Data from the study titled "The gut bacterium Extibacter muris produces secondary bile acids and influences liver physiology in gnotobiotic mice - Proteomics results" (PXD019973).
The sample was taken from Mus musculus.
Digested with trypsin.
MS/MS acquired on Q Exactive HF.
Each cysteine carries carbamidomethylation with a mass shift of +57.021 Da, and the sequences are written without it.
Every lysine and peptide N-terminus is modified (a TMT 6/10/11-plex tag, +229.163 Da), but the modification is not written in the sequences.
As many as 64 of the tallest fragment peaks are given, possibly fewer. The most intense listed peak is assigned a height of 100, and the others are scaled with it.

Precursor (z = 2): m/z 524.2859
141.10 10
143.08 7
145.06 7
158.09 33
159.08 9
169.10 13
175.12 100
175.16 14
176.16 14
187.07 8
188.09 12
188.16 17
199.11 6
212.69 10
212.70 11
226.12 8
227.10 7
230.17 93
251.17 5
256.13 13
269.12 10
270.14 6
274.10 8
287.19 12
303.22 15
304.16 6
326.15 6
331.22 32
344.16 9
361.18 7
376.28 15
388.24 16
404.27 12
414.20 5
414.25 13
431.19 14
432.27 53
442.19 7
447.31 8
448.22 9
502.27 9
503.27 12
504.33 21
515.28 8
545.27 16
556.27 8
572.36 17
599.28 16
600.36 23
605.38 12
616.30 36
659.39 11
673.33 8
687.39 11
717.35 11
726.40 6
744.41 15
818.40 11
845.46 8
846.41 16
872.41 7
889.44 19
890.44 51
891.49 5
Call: TTPASGER (0.99)
Modified residues: only the fixed ones; Error: +1.3 ppm; Explained intensity: 63%; Bonds covered: 6 of 7; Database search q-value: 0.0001; Observed mass: 1046.557 Da; Order not fixed by the main ion series: P3-A4
Matched peaks: 141.10 -> int. PA-CO; 145.06 -> int. SG; 158.09 -> y1-NH3; 159.08 -> int. AS; 169.10 -> int. PA; 175.12 -> y1; 187.07 -> int. GE; 199.11 -> int. TP; 230.17 -> intact tag; 256.13 -> int. PAS; 270.14 -> int. TPA; 274.10 -> int. SGE; 303.22 -> a1; 304.16 -> y2; 331.22 -> b1; 344.16 -> y3-NH3; 361.18 -> y3; 404.27 -> a2; 414.25 -> b2-H2O; 431.19 -> y4-NH3; 432.27 -> b2; 442.19 -> int. PASGE; 448.22 -> y4; 515.28 -> p-H2O^2+; 572.36 -> a4; 599.28 -> y6-NH3; 600.36 -> b4; 616.30 -> y6; 659.39 -> a5; 687.39 -> b5; 717.35 -> y7; 726.40 -> b6-H2O; 744.41 -> b6